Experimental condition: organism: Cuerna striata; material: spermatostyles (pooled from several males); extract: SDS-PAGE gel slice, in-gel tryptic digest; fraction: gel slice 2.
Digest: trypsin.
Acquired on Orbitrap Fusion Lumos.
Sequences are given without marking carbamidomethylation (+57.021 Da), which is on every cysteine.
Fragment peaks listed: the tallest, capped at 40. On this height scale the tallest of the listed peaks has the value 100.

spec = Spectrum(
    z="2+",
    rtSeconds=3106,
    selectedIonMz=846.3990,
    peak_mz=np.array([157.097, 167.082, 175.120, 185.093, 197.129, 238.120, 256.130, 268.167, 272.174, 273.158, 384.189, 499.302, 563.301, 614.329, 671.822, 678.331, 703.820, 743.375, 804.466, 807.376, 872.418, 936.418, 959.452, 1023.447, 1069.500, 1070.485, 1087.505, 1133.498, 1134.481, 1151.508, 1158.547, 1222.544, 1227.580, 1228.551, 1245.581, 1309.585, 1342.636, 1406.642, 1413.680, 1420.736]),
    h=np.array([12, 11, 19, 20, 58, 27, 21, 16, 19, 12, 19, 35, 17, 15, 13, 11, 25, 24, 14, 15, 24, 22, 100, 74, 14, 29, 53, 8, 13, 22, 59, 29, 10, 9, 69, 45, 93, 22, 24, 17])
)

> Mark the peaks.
{"y1": 175.120, "b2-H2O": 197.129, "internal-APS-H2O": 238.120, "internal-APS": 256.130, "b3-H2O": 268.167, "internal-PSAQ": 384.189, "y4-CH4SO": 499.302, "y4": 563.301, "y5-CH4SO": 614.329, "y12-CH4SO^2": 671.822, "y5": 678.331, "y12^2": 703.820, "y6-CH4SO": 743.375, "y6": 807.376, "y7-CH4SO": 872.418, "y7": 936.418, "y8-CH4SO": 959.452, "y8": 1023.447, "y9-CH4SO": 1087.505, "y9-H2O": 1133.498, "y9-NH3": 1134.481, "y9": 1151.508, "y10-CH4SO": 1158.547, "y10": 1222.544, "y11-CH4SO": 1245.581, "y11": 1309.585, "y12-CH4SO": 1342.636, "y12": 1406.642, "y13-CH4SO": 1413.680}

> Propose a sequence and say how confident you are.
1. LTAPSAQSEEDM[+15.9949]QLR [0.99]

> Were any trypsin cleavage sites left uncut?
No missed cleavages.

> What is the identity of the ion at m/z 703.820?
It is y12^2 at m/z 703.820: the last 12 residues (PSAQSEEDMQLR), charge 2+.

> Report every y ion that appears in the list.
y1, y4, y5, y6, y7, y8, y9, y10, y11 and y12.

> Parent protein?
3-hydroxyacyl-CoA dehydrogenase C-terminal domain-containing protein (g.34300, A0A1B6F8H7, Cuerna arida), residues 241 to 255.